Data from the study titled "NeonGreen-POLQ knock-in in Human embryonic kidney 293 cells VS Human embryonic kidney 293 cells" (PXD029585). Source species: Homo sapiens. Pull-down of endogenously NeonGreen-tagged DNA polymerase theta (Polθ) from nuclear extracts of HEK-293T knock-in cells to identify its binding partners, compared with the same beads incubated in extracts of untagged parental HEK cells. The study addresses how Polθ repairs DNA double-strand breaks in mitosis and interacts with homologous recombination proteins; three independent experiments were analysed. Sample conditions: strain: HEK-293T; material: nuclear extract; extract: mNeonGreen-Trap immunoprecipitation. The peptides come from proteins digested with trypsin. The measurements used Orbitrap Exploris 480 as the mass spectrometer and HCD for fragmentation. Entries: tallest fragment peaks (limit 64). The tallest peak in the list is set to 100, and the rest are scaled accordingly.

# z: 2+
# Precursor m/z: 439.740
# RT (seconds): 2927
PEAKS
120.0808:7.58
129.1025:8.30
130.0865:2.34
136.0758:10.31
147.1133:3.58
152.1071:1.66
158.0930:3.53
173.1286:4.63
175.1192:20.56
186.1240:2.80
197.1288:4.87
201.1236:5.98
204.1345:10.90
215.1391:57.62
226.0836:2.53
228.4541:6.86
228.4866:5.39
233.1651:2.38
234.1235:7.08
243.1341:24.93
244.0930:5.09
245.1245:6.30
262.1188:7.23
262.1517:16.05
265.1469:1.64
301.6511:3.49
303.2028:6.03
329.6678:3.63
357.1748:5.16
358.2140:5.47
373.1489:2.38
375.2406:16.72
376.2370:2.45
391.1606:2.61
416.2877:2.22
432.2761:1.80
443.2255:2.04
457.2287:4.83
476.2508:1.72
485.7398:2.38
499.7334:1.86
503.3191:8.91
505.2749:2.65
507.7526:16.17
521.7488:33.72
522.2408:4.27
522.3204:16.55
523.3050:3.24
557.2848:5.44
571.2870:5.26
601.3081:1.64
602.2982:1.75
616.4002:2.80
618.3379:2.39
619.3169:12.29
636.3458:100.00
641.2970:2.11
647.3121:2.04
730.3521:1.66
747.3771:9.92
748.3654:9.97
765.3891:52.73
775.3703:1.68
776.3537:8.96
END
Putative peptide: LENFLSR
How sure: 99%
Other possibilities: -
Molecular formula: C39H63N11O12
Theoretical neutral mass: 877.4658 Da
Observed mass: 877.465 Da
Fragment ions: 120.08 is immonium F | 158.09 is y1-NH3 | 173.13 is internal-LS-CO | 175.12 is y1 | 201.12 is internal-LS | 215.14 is a2 | 226.08 is internal-EN-H2O | 234.12 is internal-NF-CO | 243.13 is b2 | 244.09 is internal-EN | 245.12 is y2-NH3 | 262.12 is internal-NF | 262.15 is y2 | 357.17 is b3 | 373.15 is internal-ENF-H2O | 391.16 is internal-ENF | 505.27 is y4-NH3 | 618.34 is y5-H2O | 619.32 is y5-NH3 | 636.35 is y5 | 747.38 is y6-H2O | 748.37 is y6-NH3 | 765.39 is y6
Probable second peptide in the scan: TRRDEPTGEVLSLVGK, 4+, precursor 439.99. Ions: 147.11 is y1 | 204.13 is y2 | 303.20 is y3 | 416.29 is y4 | 503.32 is y5 | 616.40 is y6